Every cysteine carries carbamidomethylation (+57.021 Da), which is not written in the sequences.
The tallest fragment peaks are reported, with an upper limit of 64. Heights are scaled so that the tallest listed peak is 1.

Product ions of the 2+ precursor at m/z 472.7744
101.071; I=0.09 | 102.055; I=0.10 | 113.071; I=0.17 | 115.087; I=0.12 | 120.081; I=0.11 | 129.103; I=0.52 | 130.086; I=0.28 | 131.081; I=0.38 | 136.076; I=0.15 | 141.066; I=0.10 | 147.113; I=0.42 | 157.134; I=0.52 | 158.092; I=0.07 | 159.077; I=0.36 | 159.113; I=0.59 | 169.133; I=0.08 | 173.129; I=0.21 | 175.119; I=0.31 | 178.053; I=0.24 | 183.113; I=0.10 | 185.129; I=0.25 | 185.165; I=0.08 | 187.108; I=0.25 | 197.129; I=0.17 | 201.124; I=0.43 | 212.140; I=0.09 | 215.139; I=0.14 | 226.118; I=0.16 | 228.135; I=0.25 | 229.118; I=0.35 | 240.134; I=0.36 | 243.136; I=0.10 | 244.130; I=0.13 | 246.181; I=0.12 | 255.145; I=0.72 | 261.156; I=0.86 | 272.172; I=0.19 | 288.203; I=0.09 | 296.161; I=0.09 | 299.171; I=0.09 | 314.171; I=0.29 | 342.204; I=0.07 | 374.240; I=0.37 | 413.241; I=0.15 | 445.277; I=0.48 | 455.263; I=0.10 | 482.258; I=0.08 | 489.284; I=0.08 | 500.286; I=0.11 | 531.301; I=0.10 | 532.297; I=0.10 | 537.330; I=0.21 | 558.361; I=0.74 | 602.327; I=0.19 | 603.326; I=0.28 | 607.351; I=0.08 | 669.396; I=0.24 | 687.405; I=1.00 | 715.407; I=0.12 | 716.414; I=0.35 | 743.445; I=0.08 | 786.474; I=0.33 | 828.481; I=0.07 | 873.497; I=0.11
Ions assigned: y1 +K 147.113; y2 +N 261.156; y3 +I 374.240; y4 +A 445.277; y5 +L 558.361; y6 +E 687.405; y7 +V 786.474; y8 +S 873.497; b2 +AS 159.077; y1-H2O 129.103; y1-NH3 130.086; y2-NH3 244.130; y6-H2O 669.396; b2-H2O 141.066; b3-H2O 240.134; b5-H2O 482.258; a2 131.081; internal ELA-H2O 296.161; internal AIN 299.171; internal ELA 314.171; internal VEL 342.204; internal VELA 413.241; imm(E) 102.055
Top hit: ASVELAINK (confidence 0.99)
Backbone bonds with an ion: 8 of 8

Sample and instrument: Digestion: trypsin. Spectra were acquired by HCD fragmentation; the instrument was Q Exactive.